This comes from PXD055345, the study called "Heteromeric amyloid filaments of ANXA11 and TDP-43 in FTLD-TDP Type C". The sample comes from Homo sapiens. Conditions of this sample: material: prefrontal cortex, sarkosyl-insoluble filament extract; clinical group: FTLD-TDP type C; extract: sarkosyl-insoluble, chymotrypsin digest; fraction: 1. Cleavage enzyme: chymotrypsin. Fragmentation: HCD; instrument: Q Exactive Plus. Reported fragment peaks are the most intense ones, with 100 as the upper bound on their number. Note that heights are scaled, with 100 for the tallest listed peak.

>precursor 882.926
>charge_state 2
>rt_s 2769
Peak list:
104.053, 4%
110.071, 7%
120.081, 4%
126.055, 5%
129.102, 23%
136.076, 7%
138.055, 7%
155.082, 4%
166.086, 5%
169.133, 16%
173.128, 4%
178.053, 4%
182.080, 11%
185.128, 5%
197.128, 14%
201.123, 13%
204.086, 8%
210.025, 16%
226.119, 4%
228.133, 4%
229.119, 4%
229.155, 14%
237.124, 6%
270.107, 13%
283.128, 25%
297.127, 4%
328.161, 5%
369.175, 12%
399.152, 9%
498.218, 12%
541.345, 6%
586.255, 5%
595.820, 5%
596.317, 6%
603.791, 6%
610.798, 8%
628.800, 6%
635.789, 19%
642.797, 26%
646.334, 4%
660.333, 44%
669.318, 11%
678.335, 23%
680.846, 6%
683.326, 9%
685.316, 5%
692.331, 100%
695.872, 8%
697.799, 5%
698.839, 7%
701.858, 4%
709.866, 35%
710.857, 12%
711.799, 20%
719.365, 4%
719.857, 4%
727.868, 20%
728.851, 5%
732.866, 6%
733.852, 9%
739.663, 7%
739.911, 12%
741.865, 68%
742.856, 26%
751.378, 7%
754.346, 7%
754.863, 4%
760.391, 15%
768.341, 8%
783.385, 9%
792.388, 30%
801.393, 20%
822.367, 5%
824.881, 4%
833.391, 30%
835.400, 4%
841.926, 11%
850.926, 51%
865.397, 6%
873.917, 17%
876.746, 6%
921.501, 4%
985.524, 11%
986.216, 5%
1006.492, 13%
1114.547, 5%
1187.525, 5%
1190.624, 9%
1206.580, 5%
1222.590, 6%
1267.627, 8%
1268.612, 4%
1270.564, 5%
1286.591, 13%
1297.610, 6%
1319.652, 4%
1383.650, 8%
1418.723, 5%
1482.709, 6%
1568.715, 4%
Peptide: VPGDEPREKM[Oxidation]DLVTY
Confidence: 0.99
Elemental formula: C76H121N19O27S; Monoisotopic mass: 1763.8400 Da; Share of listed intensity explained: 46%; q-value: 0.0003; Organism: Homo sapiens
Assignments: y(1) 182.08 | y(2) 283.13 | y(10) 1267.63 | y(11)^2+ 698.84 | y(13) 1568.72 | y(14)^2+ 833.39 | b(2) 197.13 | b(4) 369.18 | b(5) 498.22 | b(7) 751.38 | b(11) 1270.56 | b(11)^2+ 635.79 | b(12) 1383.65 | b(12)^2+ 692.33 | b(13) 1482.71 | b(13)^2+ 741.87 | b(14)^2+ 792.39 | y(14)-64^2+ 801.39 | y(14)-17^2+ 824.88 | b(12)-64 1319.65 | b(12)-18^2+ 683.33 | b(13)-64 1418.72 | b(13)-18^2+ 732.87 | b(14)-18^2+ 783.39 | a(2) 169.13 | precursor-64^2+ 850.93 | precursor-18^2+ 873.92 | int. PGD 270.11 | int. PGDE 399.15 | M immonium 104.05 | Y immonium 136.08